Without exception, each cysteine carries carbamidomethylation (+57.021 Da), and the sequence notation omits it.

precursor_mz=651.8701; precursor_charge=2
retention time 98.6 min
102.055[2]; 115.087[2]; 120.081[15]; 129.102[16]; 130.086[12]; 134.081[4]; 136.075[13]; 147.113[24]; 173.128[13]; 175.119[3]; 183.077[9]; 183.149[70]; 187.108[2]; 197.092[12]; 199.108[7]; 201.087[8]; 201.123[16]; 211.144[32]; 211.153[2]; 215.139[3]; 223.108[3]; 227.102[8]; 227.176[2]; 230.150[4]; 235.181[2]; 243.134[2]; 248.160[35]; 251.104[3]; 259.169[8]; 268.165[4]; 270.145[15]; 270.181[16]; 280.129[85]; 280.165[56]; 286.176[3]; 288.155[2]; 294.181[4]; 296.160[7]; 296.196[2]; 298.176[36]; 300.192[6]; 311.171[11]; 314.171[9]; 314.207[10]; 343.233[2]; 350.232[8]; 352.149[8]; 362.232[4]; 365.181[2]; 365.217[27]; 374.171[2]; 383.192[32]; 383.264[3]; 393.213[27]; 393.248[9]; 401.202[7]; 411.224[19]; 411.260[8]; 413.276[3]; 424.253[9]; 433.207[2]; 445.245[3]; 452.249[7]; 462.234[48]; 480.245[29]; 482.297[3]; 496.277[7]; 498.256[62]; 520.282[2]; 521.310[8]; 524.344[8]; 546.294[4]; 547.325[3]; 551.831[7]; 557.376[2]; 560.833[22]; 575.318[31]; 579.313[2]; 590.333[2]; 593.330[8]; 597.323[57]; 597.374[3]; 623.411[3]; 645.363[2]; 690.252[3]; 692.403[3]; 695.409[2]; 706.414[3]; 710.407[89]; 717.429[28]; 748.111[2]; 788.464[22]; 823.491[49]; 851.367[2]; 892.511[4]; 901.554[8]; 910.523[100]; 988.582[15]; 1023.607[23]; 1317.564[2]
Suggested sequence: (pyro)-QAPLSLLVSYTK (confidence 0.99)
Error: +2.0 ppm
Explained intensity: 76%
Bonds covered: 10 of 11
Source protein: Vitamin D-binding protein (GC, P02774)
Order not shown by the fragments: Q1-A2
Assignments:
m/z 129.102: y1-18
m/z 130.086: y1-17
m/z 136.075: Y immonium
m/z 147.113: y1
m/z 173.128: internal LS-28
m/z 183.077: b2
m/z 183.149: internal PL-28
m/z 187.108: internal VS
m/z 201.123: internal LS
m/z 211.144: internal PL
m/z 223.108: internal SY-28
m/z 227.176: internal LL
m/z 230.150: y2-18
m/z 248.160: y2
m/z 251.104: internal SY
m/z 280.129: b3
m/z 280.165: internal PLS-18
m/z 296.196: internal LSL-18
m/z 298.176: internal PLS
m/z 300.192: internal LVS
m/z 314.207: internal LSL
m/z 352.149: internal SYT
m/z 365.217: a4
m/z 393.213: b4
m/z 411.224: y3
m/z 411.260: internal PLSL
m/z 413.276: internal SLLV
m/z 452.249: a5
m/z 462.234: b5-18
m/z 480.245: b5
m/z 498.256: y4
m/z 524.344: internal PLSLL
m/z 551.831: y10-18(2+)
m/z 560.833: y10(2+)
m/z 575.318: b6-18
m/z 579.313: y5-18
m/z 593.330: b6
m/z 597.323: y5
m/z 623.411: internal PLSLLV
m/z 692.403: y6-18
m/z 706.414: b7
m/z 710.407: y6
m/z 823.491: y7
m/z 892.511: b9
m/z 910.523: y8
m/z 1023.607: y9

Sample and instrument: In terms of species, the sample is from Homo sapiens. Spectra were acquired by HCD fragmentation.